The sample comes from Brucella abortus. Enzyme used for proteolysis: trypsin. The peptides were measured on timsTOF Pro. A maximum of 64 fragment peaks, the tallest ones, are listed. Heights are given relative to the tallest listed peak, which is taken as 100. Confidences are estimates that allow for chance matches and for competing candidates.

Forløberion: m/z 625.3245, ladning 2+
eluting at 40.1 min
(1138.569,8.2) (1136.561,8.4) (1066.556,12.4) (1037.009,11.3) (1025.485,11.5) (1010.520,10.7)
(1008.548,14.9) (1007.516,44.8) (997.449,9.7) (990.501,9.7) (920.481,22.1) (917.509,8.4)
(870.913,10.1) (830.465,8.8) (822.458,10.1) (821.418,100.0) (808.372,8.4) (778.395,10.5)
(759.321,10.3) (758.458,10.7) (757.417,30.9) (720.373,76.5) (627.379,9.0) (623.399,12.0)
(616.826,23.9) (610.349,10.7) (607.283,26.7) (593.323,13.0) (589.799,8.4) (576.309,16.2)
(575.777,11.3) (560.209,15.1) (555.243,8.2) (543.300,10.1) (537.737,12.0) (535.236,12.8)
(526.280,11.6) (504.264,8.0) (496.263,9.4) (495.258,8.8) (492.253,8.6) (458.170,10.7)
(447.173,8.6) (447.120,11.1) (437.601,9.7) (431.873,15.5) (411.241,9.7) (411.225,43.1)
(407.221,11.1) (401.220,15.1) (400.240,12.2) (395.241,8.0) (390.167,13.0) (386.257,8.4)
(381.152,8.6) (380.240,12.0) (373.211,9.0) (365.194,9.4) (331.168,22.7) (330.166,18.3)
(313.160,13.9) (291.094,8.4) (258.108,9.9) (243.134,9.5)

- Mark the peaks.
  243.134: b2 | 330.166: b3 | 411.225: b4-H2O | 492.253: y4 | 495.258: y9-H2O++ | 504.264: y9++ | 593.323: p-CH4SO++ | 607.283: y5 | 720.373: y6 | 757.417: y7-CH4SO | 821.418: y7 | 920.481: y8 | 990.501: y9-NH3 | 1007.516: y9 | 1136.561: y10

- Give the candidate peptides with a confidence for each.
  LESVTLDM(ox)LGR (almost certain, 99%)

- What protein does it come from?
  Chaperonin GroEL (groEL, P0CB35), residues 309 to 319.

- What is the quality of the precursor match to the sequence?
  Calc. m/z 625.3265, error -3.2 ppm.

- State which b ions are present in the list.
  b2 and b3.